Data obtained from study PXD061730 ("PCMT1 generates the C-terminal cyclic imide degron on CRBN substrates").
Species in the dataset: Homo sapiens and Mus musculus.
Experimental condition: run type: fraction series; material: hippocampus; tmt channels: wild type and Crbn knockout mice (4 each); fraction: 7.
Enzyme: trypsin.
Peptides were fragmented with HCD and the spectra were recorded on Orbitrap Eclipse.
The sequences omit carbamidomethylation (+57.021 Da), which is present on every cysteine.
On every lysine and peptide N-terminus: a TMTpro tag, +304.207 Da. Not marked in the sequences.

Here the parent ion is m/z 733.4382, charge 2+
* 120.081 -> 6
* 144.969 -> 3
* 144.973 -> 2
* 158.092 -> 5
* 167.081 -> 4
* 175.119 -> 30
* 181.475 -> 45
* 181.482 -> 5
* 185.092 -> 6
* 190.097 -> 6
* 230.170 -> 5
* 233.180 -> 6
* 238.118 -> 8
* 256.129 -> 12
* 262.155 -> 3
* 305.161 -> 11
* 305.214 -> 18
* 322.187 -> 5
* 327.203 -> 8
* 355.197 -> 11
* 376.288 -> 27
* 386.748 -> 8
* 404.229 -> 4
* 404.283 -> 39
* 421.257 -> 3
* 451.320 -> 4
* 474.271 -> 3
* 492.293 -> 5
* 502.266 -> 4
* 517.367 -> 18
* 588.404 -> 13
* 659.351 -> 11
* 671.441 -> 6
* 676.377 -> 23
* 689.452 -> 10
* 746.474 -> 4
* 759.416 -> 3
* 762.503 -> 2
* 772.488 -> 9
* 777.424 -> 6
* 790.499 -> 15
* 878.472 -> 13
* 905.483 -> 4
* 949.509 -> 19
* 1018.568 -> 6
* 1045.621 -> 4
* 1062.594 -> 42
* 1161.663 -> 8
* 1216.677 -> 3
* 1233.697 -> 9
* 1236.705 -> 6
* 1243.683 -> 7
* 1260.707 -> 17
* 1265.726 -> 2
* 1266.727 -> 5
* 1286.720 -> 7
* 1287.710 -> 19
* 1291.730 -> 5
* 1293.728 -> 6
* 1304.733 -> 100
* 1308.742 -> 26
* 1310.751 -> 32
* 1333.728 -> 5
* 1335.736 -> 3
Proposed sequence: VLATTPSAVFR [0.99]
Calculated monoisotopic mass: 1464.8625 Da
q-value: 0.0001
Organism: Mus musculus
Observed mass: 1464.862 Da
Order not fixed by the main ion series: P6-S7
Labelled peaks: 175.119 = y1 | 322.187 = y2 | 421.257 = y3 | 492.293 = y4 | 676.377 = y6 | 777.424 = y7 | 878.472 = y8 | 949.509 = y9 | 1062.594 = y10 | 404.283 = b1 | 517.367 = b2 | 588.404 = b3 | 689.452 = b4 | 790.499 = b5 | 1045.621 = b8 | 158.092 = y1-17 | 305.161 = y2-17 | 404.229 = y3-17 | 659.351 = y6-17 | 759.416 = y7-18 | 671.441 = b4-18 | 772.488 = b5-18 | 376.288 = a1 | 762.503 = a5 | 167.081 = internal-PS-18 | 185.092 = internal-PS | 238.118 = internal-PSA-18 | 256.129 = internal-PSA | 355.197 = internal-PSAV | 502.266 = internal-PSAVF | 120.081 = imm F | 305.214 = tag ion